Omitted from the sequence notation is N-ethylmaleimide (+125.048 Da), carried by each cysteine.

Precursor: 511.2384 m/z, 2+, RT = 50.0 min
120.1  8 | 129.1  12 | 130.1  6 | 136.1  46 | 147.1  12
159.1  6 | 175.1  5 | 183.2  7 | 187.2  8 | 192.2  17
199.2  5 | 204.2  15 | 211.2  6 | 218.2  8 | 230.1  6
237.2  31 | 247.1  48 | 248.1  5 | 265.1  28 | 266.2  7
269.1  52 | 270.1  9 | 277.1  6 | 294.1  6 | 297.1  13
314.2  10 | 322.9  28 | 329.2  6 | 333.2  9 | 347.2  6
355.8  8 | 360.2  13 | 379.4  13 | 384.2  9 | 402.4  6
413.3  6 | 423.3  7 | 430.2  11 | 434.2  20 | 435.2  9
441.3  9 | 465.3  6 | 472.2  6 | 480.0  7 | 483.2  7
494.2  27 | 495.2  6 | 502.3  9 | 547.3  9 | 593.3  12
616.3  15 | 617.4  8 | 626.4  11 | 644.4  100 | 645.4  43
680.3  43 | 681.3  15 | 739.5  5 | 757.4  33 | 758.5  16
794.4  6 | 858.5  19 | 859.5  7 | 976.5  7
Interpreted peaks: y6 at 680.3, y4 at 494.2, y6 isotope at 681.3, y5++ at 297.1, y1-H2O at 129.1, y5 at 593.3, y1 at 147.1, a2 at 314.2, prec-H2O++ at 502.3, y2 at 218.2, y3-H2O at 329.2, y3 at 347.2, y4 isotope at 495.2
Sequence: CLSVM[+15.9949]EAK
Certainty: near certain, 99%
PTMs: oxidation on M5
Calculated monoisotopic mass: 1020.4620 Da
Explained intensity: 19%
Protein: Alanine--tRNA ligase, cytoplasmic (AARS1, P49588)
Position in protein: 773-780
Protein's organism: Homo sapiens
Observed mass: 1020.462 Da
Order not fixed by the main ion series: C1-L2

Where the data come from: Organisms in this study: Homo sapiens and Mus musculus. The sample: extract: in-gel tryptic digest. Peptides were generated by digestion with trypsin. Setup: Orbitrap Fusion Lumos, HCD. Fragment m/z values are accurate only to about 0.5.